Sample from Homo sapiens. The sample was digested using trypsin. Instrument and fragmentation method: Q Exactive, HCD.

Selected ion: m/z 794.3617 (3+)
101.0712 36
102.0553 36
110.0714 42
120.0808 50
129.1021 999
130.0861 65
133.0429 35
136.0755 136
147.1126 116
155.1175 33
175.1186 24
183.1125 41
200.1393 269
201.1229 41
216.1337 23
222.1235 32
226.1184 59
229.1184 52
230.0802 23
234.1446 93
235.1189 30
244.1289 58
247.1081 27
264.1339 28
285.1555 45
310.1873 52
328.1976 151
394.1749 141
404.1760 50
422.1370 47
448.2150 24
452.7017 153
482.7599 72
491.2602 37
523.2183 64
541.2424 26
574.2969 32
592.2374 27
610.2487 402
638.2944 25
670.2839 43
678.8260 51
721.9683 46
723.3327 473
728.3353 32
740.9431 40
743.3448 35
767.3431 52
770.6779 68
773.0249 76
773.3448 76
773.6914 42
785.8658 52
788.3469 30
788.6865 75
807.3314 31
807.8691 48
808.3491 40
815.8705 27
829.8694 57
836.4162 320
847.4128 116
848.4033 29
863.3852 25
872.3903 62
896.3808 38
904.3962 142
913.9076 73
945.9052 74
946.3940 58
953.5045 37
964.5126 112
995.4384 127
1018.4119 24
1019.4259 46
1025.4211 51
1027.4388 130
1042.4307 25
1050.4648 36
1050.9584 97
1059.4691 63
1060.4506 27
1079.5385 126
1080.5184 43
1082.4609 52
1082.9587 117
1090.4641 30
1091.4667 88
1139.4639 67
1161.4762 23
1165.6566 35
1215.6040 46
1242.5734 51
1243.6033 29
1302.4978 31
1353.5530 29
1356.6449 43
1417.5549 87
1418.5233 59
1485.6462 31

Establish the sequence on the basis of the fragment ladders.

With m/z 794.3617 and charge 3+, the precursor has a neutral mass of 2380.063 Da.

Starting from water plus a proton (19.018), the y series reads from the C-terminus:
y1 147.1126: +128.0948 = K
y2 234.1446: +87.0320 = S
y3 394.1749: +160.0303 = C(+57.02)
y4 523.2183: +129.0434 = E
y5 610.2487: +87.0304 = S
y6 723.3327: +113.0840 = L/I
y7 836.4162: +113.0835 = L/I
y8 964.5126: +128.0964 = K
y9 1079.5385: +115.0259 = D
y11 1356.6449: +277.1064 = a gap that may be N + Y (this step gives no order)
Subtracting the last y ion from MH+: 1024.43 = a stretch that the mass alone does not identify

b series, reading in from the N-terminus, initial value a proton (1.007):
b2 200.1393: +199.1320 = a gap that may be A + K (this step gives no order)
b3 328.1976: +128.0583 = Q
b4 491.2602: +163.0626 = Y
b5 638.2944: +147.0342 = M(+15.99)
b6 767.3431: +129.0487 = E
b7 896.3808: +129.0377 = E
b8 1025.4211: +129.0403 = E
b9 1139.4639: +114.0428 = N
b11 1417.5549: +278.0910 = a gap that may be D + Y, or F + M, or M + M(+15.99) (this step gives no order)

From b 1139.4639, y 1079.5385 and the neutral mass: 163.08 = Y

These singly charged ions give only part of the sequence: {199.1320}QYM(ox)EEENYDKLLSEC(cam)SK. Each L may be isoleucine.

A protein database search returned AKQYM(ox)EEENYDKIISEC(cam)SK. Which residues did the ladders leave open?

199.1320 Da is AK, whose residues add up to 199.132.
Total: 2380.056 Da calculated, 2380.063 Da from the precursor.

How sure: 0.99
Identified fragments:
- 147.1126: y1
- 234.1446: y2
- 394.1749: y3
- 523.2183: y4
- 610.2487: y5
- 723.3327: y6
- 836.4162: y7
- 964.5126: y8
- 482.7599: y8++
- 1079.5385: y9
- 1356.6449: y11
- 678.8260: y11++
- 743.3448: y12++
- 807.8691: y13++
- 872.3903: y14++
- 945.9052: y15++
- 1027.4388: y16++
- 1091.4667: y17++
- 770.6779: y18+++
- 200.1393: b2
- 328.1976: b3
- 491.2602: b4
- 638.2944: b5
- 767.3431: b6
- 896.3808: b7
- 1025.4211: b8
- 1139.4639: b9
- 1417.5549: b11
- 829.8694: b13++
- 129.1021: y1-H2O
- 130.0861: y1-NH3
- 216.1337: y2-H2O
- 592.2374: y5-H2O
- 863.3852: y14-H2O++
- 913.9076: y15-CH4SO++
- 995.4384: y16-CH4SO++
- 1059.4691: y17-CH4SO++
- 1082.4609: y17-H2O++
- 1082.9587: y17-NH3++
- 183.1125: b2-NH3
- 310.1873: b3-H2O
- 574.2969: b5-CH4SO
- 1353.5530: b11-CH4SO
- 773.0249: p-CH4SO+++
- 788.6865: p-NH3+++
- 201.1229: IS internal
- 244.1289: DK internal
- 101.0712: Q immonium
- 102.0553: E immonium
- 133.0429: C(cam) immonium
- 136.0755: Y immonium